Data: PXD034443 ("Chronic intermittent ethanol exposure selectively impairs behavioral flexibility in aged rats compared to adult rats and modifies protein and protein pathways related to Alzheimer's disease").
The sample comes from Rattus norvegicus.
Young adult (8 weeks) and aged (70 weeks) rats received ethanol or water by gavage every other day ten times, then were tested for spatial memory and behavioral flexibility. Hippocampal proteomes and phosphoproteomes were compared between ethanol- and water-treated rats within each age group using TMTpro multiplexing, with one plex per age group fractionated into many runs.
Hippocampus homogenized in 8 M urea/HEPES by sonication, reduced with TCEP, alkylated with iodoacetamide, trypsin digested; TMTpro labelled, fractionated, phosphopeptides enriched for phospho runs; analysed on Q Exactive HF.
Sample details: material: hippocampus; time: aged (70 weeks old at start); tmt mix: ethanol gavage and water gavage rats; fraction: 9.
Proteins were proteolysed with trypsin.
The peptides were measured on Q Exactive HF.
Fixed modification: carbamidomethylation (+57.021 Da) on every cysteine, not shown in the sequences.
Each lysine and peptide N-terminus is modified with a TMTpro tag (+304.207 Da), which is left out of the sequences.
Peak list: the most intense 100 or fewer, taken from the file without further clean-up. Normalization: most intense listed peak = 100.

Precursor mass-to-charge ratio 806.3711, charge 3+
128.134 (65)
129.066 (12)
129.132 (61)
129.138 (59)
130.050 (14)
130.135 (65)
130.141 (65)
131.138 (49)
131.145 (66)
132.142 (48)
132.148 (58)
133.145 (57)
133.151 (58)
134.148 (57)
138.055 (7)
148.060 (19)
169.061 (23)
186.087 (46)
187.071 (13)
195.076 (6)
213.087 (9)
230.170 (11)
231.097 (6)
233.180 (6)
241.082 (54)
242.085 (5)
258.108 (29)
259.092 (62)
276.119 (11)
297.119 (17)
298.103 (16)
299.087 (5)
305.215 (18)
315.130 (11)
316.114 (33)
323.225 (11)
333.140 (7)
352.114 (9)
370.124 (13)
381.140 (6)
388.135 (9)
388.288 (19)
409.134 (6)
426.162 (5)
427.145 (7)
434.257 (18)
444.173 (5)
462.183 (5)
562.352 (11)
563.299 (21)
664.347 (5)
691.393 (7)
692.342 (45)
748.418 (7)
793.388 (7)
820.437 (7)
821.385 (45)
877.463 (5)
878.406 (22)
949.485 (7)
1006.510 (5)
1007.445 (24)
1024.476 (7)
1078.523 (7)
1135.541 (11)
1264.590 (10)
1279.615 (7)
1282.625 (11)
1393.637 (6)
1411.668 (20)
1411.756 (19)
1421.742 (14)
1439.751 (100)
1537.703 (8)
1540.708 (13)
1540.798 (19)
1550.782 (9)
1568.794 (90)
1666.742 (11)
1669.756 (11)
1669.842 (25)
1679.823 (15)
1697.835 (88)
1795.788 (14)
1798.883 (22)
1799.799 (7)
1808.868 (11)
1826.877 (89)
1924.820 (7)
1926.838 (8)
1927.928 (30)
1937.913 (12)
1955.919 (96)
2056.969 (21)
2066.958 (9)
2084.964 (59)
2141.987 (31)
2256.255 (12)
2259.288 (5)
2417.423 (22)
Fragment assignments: 148.060 -> y1+ | 276.119 -> y2+ | 333.140 -> y3+ | 462.183 -> y4+ | 434.257 -> b1+ | 563.299 -> b2+ | 692.342 -> b3+ | 821.385 -> b4+ | 878.406 -> b5+ | 1007.445 -> b6+ | 1439.751 -> b7+ | 1568.794 -> b8+ | 1697.835 -> b9+ | 1826.877 -> b10+ | 1955.919 -> b11+ | 2084.964 -> b12+ | 2141.987 -> b13+ | 130.050 -> y1-H2O+ | 258.108 -> y2-H2O+ | 259.092 -> y2-NH3+ | 315.130 -> y3-H2O+ | 316.114 -> y3-NH3+ | 444.173 -> y4-H2O+ | 1393.637 -> y9-NH3+ | 1421.742 -> b7-H2O+ | 1550.782 -> b8-H2O+ | 1679.823 -> b9-H2O+ | 1808.868 -> b10-H2O+ | 1937.913 -> b11-H2O+ | 2066.958 -> b12-H2O+ | 664.347 -> a3+ | 793.388 -> a4+ | 1411.756 -> a7+ | 1540.798 -> a8+ | 1669.842 -> a9+ | 1798.883 -> a10+ | 1927.928 -> a11+ | 2056.969 -> a12+ | 169.061 -> internal EG-H2O | 186.087 -> internal GQ | 187.071 -> internal EG | 370.124 -> internal EEE-H2O | 388.135 -> internal EEE | 562.352 -> internal EK | 691.393 -> internal EKE | 748.418 -> internal EGEK | 820.437 -> internal EKEE | 305.215 -> intact tag | 128.134 -> reporter | 129.132 -> reporter | 129.138 -> reporter | 130.135 -> reporter | 130.141 -> reporter | 131.138 -> reporter | 131.145 -> reporter | 132.142 -> reporter | 132.148 -> reporter | 133.145 -> reporter | 133.151 -> reporter | 134.148 -> reporter
Ranked matches:
* EEEEGEKEEEEEGQE [99%]
Precursor error: +0.7 ppm
Share of listed intensity explained: 83%
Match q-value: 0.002
From protein: Neurofilament medium polypeptide (Nefm, P12839)
Location: 512-526
Protein's organism: Rattus norvegicus
Precursor neutral mass: 2416.091 Da
Termini: one end was not made by the enzyme